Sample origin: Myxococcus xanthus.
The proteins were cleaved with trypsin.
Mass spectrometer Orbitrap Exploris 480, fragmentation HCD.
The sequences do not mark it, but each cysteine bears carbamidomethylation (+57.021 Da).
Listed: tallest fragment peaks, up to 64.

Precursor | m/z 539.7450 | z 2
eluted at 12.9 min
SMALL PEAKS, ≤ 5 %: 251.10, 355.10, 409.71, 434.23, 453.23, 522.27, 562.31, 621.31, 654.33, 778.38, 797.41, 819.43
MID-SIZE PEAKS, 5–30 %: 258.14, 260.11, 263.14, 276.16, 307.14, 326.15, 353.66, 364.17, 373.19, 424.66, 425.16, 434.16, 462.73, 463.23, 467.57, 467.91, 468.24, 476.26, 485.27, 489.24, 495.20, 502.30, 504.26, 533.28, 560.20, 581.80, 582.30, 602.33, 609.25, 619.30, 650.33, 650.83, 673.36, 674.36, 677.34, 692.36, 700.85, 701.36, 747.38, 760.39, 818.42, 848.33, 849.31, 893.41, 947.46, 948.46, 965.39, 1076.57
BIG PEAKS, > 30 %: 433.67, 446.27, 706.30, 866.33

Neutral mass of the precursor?
1077.475 Da, calculated as (m/z − 1.00728) × 2.

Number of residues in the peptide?
Residues: 9.

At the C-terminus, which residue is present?
K, that is, lysine.

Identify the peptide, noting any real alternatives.
#1 LVCPNMGCK (confidence 99%)

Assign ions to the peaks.
- y(6), 706.30
- y(7), 866.33
- y(7)²⁺, 433.67
- y(7)-NH3, 849.31
- y(3), 364.17
- y(5), 609.25
- y(4), 495.20
- y(7)-NH3²⁺, 425.16
- b(3), 373.19
- y(6)²⁺, 353.66
- VC internal, 260.11
- PNMGC internal, 560.20
- y(2), 307.14

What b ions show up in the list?
b3.

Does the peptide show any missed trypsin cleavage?
There are none.